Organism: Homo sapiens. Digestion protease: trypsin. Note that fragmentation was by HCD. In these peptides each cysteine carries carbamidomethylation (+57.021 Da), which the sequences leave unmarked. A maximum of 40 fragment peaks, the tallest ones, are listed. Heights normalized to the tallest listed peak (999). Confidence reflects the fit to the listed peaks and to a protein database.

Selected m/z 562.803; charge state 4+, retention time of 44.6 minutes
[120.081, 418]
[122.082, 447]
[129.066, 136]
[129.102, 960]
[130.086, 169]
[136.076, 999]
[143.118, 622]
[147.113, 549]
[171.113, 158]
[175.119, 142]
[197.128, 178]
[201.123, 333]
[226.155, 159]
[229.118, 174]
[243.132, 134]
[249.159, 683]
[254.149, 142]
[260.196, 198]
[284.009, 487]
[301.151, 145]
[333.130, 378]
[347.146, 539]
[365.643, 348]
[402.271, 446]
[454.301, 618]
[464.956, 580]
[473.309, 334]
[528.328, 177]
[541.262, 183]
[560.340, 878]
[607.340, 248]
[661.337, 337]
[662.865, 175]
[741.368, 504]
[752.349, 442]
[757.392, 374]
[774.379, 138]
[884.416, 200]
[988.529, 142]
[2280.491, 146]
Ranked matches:
- YLGMTLVEQPKGEELSAAAIK (good, 90%)
Mods: none; Molecular formula: C100H166N24O32S; Monoisotopic mass: 2247.1821 Da; Explained intensity: 45%; Cleavages seen: 7 of 20; Protein: Low density lipoprotein receptor adapter protein 1 (LDLRAP1, Q5SW96); Protein positions: 52-72; Species: Homo sapiens; Observed mass: 2247.183 Da
Peak identities: y1-18 at 129.10 | y1-17 at 130.09 | immonium Y at 136.08 | y1 at 147.11 | a2 at 249.16 | y2 at 260.20 | int(SAAA) at 301.15 | y4 at 402.27 | y5 at 473.31 | int(PKGEE) at 541.26 | y6 at 560.34 | y12^2 at 607.34 | b6-18 at 661.34 | y13-17^2 at 662.87 | y10 at 988.53